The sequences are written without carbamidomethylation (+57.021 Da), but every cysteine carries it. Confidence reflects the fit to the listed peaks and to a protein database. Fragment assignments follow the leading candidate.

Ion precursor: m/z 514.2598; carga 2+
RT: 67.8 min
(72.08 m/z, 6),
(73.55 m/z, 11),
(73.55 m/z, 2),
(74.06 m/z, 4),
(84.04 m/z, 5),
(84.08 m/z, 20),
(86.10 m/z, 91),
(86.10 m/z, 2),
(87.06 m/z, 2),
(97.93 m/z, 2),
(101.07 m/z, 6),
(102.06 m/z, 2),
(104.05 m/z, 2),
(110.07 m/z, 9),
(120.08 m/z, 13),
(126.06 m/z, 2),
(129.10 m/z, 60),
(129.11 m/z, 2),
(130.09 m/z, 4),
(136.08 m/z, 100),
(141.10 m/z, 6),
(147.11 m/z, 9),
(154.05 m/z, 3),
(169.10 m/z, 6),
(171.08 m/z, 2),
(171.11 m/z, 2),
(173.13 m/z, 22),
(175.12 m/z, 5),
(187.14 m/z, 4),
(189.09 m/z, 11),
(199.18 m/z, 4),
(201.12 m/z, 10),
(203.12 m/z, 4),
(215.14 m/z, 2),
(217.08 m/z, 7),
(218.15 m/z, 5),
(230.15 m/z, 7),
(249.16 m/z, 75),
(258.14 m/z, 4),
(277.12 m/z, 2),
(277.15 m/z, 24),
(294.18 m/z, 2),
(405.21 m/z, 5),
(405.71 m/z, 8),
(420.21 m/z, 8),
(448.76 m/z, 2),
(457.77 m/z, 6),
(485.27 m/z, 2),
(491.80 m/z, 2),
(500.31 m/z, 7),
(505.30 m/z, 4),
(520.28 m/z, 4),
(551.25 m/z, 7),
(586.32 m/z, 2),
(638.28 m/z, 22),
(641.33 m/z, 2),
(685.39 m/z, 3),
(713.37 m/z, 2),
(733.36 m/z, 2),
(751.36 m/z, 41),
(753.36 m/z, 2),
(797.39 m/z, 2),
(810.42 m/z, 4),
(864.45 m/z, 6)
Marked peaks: 147.11 = y1 +K, 420.21 = y4 +GSE, 551.25 = y5 +M, 638.28 = y6 +S, 751.36 = y7 +L, 864.45 = y8 +L, 277.15 = b2 +YL, 129.10 = y1-18, 130.09 = y1-17, 258.14 = y2-18, 733.36 = y7-18, 249.16 = a2, 173.13 = int LS-28, 189.09 = int SE-28, 201.12 = int LS, 217.08 = int SE, 84.04 = Imm-E-18, 84.08 = Imm-K-17, 86.10 = Imm-L/I, 102.06 = Imm-E, 104.05 = Imm-M, 136.08 = Imm-Y
Best candidate: YLLSMGSEK
Certainty: near certain
Calculated mass: 1026.5056 Da
Intensity explained: 76%
Measured neutral mass: 1026.505 Da
Stretches of unproven order: G6-E8

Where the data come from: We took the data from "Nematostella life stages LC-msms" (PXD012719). The material is from Nematostella vectensis. The proteins were cleaved with trypsin. Instrument: Q Exactive (fragmentation by HCD).